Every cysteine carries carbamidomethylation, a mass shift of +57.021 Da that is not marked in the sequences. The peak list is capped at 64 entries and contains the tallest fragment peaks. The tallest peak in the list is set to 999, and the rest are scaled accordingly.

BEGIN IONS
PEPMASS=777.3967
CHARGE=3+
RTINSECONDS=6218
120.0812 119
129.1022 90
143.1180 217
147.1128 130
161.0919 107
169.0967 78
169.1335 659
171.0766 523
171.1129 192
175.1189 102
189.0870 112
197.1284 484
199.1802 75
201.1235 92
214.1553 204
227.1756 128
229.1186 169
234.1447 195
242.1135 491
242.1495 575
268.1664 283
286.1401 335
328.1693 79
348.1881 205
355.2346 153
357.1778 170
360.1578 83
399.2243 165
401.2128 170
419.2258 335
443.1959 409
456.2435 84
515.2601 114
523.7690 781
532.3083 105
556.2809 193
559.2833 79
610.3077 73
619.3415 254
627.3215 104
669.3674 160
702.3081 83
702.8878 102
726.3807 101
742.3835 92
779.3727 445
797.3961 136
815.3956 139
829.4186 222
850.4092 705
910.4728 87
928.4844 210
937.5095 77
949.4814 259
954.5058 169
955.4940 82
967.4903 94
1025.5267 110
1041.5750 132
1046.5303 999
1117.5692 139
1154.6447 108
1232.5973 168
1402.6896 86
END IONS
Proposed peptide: STAPVMDLLGLDAPVACSIANSK
P(correct): 0.99
PTMs: only the fixed ones | Formula: C99H168N26O34S2 | Calculated mass: 2329.1658 Da | Precursor mass error: +1.1 ppm | Bond coverage: 18 of 22 | Protein match: Stromal membrane-associated protein 2 (SMAP2, Q8WU79) | Species: Homo sapiens | Stretches of unproven order: S1-T2, A3-P4, M6-D7, G10-L11
Ions assigned: [(129.10, "y1-H2O"), (143.12, "internal LG-CO"), (147.11, "y1"), (161.09, "a2"), (169.10, "internal AP"), (169.13, "internal PV-CO"), (171.08, "b2-H2O"), (171.11, "internal LG"), (189.09, "b2"), (197.13, "internal PV"), (199.18, "internal LL-CO"), (201.12, "internal SI"), (227.18, "internal LL"), (229.12, "internal DL"), (234.14, "y2"), (242.11, "b3-H2O"), (268.17, "internal APV"), (286.14, "internal GLD"), (328.17, "internal PVM"), (348.19, "y3"), (357.18, "b4"), (360.16, "internal MDL"), (399.22, "internal DLLG"), (401.21, "y4-H2O"), (419.23, "y4"), (443.20, "internal PVMD"), (456.24, "b5"), (515.26, "y10-NH3++"), (523.77, "y10++"), (532.31, "y5"), (556.28, "internal PVMDL"), (559.28, "y11++"), (619.34, "y6"), (669.37, "internal PVMDLL"), (702.31, "b7"), (779.37, "y7"), (815.40, "b8"), (850.41, "y8"), (910.47, "b9-H2O"), (928.48, "b9"), (949.48, "y9"), (967.49, "b10-H2O"), (1046.53, "y10"), (1117.57, "y11"), (1232.60, "y12"), (1402.69, "y14")]

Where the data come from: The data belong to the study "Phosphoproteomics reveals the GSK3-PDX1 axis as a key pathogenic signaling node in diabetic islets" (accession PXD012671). Species in the dataset: Homo sapiens and Mus musculus. Sample conditions: material: pancreatic islets. The digesting enzyme was trypsin. Instrument and fragmentation method: Q Exactive, HCD.